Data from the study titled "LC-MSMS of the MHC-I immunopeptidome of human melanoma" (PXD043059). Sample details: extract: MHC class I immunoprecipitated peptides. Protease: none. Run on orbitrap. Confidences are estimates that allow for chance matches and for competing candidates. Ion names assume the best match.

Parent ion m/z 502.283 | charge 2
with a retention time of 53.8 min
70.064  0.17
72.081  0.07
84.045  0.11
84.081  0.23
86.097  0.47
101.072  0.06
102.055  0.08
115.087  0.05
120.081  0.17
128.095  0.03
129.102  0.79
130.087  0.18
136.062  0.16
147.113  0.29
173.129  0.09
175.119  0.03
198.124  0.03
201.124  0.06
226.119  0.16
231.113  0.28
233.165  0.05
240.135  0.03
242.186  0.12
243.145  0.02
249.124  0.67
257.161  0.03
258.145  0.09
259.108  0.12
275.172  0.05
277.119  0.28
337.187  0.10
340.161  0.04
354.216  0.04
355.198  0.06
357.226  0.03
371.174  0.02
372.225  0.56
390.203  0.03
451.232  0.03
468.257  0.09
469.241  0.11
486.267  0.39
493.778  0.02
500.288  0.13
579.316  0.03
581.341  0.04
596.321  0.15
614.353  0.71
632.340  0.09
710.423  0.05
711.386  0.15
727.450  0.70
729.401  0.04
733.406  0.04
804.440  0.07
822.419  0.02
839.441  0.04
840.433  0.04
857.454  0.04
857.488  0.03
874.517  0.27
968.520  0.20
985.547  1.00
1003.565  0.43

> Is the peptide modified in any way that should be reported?
No modification to report.

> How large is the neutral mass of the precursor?
Taking the proton mass 1.00728 off the m/z and then multiplying by 2 gives 1002.551 Da.

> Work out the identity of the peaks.
70.06 -> P immonium, 84.05 -> E-H2O immonium, 84.08 -> K-NH3 immonium, 86.10 -> L/I immonium, 101.07 -> Q immonium, 102.06 -> a1, 120.08 -> F immonium, 129.10 -> y1-H2O, 130.09 -> y1-NH3, 147.11 -> y1, 198.12 -> int PQ-CO, 226.12 -> int PQ, 242.19 -> int LK, 243.15 -> int KN, 249.12 -> a2, 257.16 -> y2-H2O, 258.15 -> y2-NH3, 259.11 -> b2-H2O, 275.17 -> y2, 277.12 -> b2, 340.16 -> int NPQ, 354.22 -> y3-H2O, 355.20 -> y3-NH3, 372.23 -> y3, 390.20 -> b3, 468.26 -> y4-H2O, 469.24 -> y4-NH3, 486.27 -> y4, 500.29 -> b4-H2O, 632.34 -> b5, 710.42 -> y6-NH3, 711.39 -> b6-H2O, 727.45 -> y6, 729.40 -> b6, 839.44 -> b7-H2O, 840.43 -> b7-NH3, 857.45 -> b7, 857.49 -> y7-NH3, 874.52 -> y7, 1003.57 -> p

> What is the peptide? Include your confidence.
EFLKNPQK
Confidence: almost certain
Alternative assignments: n/a